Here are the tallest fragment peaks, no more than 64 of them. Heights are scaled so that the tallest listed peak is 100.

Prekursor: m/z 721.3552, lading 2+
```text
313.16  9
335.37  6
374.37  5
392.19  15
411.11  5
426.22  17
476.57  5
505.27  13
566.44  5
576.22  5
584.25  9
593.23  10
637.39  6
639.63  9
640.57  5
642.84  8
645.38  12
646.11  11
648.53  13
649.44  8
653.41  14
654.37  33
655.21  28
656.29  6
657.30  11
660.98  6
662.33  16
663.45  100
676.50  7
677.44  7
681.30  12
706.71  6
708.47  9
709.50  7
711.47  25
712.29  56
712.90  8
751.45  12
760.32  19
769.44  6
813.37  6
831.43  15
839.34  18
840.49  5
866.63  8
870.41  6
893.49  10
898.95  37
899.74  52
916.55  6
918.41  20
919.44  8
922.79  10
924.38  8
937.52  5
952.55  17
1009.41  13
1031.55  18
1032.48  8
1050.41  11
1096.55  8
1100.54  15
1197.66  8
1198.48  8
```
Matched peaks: b3-H3PO4 = 313.16, y4 = 392.19, b3 = 411.11, b4-H3PO4 = 426.22, y5 = 505.27, y6 = 576.22, b6-H3PO4 = 584.25, b5-H2O = 593.23, b13^2 = 648.53, p-H2O^2 = 712.29, y8 = 760.32, b7 = 769.44, y9-H2O = 813.37, y9 = 831.43, b9-H3PO4 = 839.34, b9-H3PO4 isotope = 840.49, y10 = 918.41, b9 = 937.52, b10-H3PO4 = 952.55, y11 = 1031.55, b10 = 1050.41, b12-H3PO4 = 1096.55, y12-H3PO4 = 1100.54, b13-H3PO4 = 1197.66
Ranked matches:
- SRS[Phospho]LSASPALGSTK (prob. 0.85)
- S[Phospho]RSLSASPALGSTK (prob. 0.15)
Calculated monoisotopic mass: 1440.6974 Da
Protein: NAD kinase (Nadk, P58058)
Species: Mus musculus

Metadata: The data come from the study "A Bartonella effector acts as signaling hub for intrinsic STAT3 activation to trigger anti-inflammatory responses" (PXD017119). The sample was taken from Mus musculus. Mouse dendritic-like JAWS II cells were induced to express GFP-fused Bartonella henselae effector BepD constructs. Phosphoproteomics was used to identify signaling changes, including STAT3 stimulation. Conditions of this sample: strain: JAWS II; extract: TiO2 phosphopeptide enrichment. Spectrometer: LTQ Orbitrap Elite. The fragment scans are low resolution (about ±0.5 m/z).